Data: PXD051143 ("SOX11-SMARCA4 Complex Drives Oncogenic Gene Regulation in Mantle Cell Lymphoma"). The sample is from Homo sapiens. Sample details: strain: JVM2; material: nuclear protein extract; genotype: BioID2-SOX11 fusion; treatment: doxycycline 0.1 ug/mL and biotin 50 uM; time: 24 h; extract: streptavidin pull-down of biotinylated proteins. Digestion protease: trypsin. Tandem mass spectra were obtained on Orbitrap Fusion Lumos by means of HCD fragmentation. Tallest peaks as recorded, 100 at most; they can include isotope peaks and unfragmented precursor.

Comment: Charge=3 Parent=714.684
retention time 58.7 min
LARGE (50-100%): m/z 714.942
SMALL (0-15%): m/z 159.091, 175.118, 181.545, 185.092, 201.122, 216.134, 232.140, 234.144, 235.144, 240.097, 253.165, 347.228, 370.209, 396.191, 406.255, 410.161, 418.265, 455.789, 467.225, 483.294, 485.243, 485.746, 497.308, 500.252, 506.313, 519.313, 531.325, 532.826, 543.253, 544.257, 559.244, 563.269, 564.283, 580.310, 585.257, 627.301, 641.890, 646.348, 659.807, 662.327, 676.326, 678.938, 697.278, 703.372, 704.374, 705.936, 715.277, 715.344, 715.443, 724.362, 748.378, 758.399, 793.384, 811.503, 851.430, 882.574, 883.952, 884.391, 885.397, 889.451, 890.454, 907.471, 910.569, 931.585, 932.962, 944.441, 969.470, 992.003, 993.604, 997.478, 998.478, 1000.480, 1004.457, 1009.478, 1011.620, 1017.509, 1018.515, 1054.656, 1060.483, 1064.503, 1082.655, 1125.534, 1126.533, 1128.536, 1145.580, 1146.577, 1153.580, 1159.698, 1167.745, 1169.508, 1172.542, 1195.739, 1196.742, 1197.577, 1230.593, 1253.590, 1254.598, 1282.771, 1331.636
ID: VTEHLSGC[+57.0215]IQQWGDSVLGR
Conf.: 99%
Modifications: carbamidomethylation on C8
Molecular formula: C91H144N28O30S
Theoretical neutral mass: 2141.0324 Da
Matched intensity: 16%
Order not fixed by the main ion series: V1-T2, E3-H4, S6-G7, S15-L17
Explained peaks: 175.118 y1; 232.140 y2; 531.325 y5; 646.348 y6; 703.372 y7; 889.451 y8; 1017.509 y9; 201.122 b2; 467.225 b4; 580.310 b5; 724.362 b7; 884.391 b8; 997.478 b9; 1125.534 b10; 563.269 b10^2; 1253.590 b11; 627.301 b11^2; 1000.480 y9-NH3; 500.252 y9-H2O^2; 1128.536 y10-NH3; 564.283 y10-H2O^2; 370.209 internal IQQ; 159.091 imm(W); 704.374 y7 13C; 885.397 b8 13C; 890.454 y8 13C; 998.478 b9 13C; 1018.515 y9 13C; 1126.533 b10 13C; 1254.598 b11 13C
Apparently also in the isolation window: IRVESLLVTAISK, charge 2, m/z 714.94; its peaks: 234.144 y2; 347.228 y3; 418.265 y4; 519.313 y5; 811.503 b7; 910.569 b8; 931.585 y9; 1011.620 b9; 1082.655 b10; 1159.698 y11; 1195.739 b11; 1282.771 b12